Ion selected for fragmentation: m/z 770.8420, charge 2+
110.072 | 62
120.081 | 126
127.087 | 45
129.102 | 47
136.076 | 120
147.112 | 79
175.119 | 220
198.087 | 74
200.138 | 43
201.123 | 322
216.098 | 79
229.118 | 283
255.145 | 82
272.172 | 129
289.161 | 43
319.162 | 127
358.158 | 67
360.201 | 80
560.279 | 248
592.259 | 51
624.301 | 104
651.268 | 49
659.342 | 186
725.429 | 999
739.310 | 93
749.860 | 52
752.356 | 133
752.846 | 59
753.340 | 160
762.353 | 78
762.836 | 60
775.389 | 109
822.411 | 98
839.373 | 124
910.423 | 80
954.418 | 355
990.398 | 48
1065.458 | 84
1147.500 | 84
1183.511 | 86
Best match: DLETQSQDGTFD[Carbamidomethyl]K (confidence 90%)
Formula: C63H97N17O28; Calculated monoisotopic mass: 1539.6689 Da; Error: +0.4 ppm; Explained intensity: 32%; Residues the ladder does not order: D1-L2, T4-Q5, S6-D8, G9-F11
Peak assignments: y1 at 147.112, y2 at 319.162, y5 at 624.301, y8 at 954.418, y10 at 1183.511, y10²⁺ at 592.259, b2 at 229.118, b3 at 358.158, y1-H2O at 129.102, y9-NH3 at 1065.458, a2 at 201.123, immonium F at 120.081

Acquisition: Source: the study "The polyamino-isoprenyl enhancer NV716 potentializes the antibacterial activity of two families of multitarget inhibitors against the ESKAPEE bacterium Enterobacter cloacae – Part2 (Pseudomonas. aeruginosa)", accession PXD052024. Sample origin: Pseudomonas aeruginosa BWHPSA046. Sample conditions: strain: PAO1; material: total cell lysate; extract: streptavidin enrichment of desthiobiotin-clicked proteins. The protease here was trypsin. Recorded on Q Exactive Plus. Fragments with a clear isotope pattern were recalculated as singly charged ions.